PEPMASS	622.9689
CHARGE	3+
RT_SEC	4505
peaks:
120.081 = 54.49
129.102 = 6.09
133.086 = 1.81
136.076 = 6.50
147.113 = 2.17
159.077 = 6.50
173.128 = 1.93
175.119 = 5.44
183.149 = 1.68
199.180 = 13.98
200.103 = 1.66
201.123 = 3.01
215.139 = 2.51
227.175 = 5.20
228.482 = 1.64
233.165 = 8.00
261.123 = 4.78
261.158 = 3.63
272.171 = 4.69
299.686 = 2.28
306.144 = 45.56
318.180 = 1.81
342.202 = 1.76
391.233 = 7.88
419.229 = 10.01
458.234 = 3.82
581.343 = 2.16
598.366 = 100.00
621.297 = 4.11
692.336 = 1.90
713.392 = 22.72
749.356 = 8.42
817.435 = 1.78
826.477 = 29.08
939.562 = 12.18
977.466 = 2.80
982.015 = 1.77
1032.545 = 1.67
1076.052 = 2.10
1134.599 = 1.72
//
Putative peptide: GNEAELYIDIGAYGEPR (90%)
Mods: none
Calculated mass: 1865.8796 Da
Precursor error: +2.8 ppm
Matched intensity: 9%
Protein: Delta(24)-sterol reductase (DHCR24, Q15392)
Residues: 428-444
Stretches of unproven order: G1-I8, D9-I10, G14-E15
Fragment matches:
imm. Y: 136.076
y1: 175.119
y2: 272.171
y4: 458.234
y5: 621.297
y6: 692.336
y7: 749.356
y9: 977.466

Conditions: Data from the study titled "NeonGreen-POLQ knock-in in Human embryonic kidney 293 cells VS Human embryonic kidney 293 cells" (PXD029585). The sample derives from Homo sapiens. Nuclear extracts (5 mg) immunoprecipitated with mNeonGreen-Trap magnetic agarose beads, on-bead trypsin/LysC digestion, C18 StageTip desalting; label-free nanoLC-MS/MS on Orbitrap Exploris 480. The sample: strain: HEK-293T; material: nuclear extract; extract: mNeonGreen-Trap immunoprecipitation. Enzymatic digestion was performed using trypsin. Instrument: Orbitrap Exploris 480, HCD.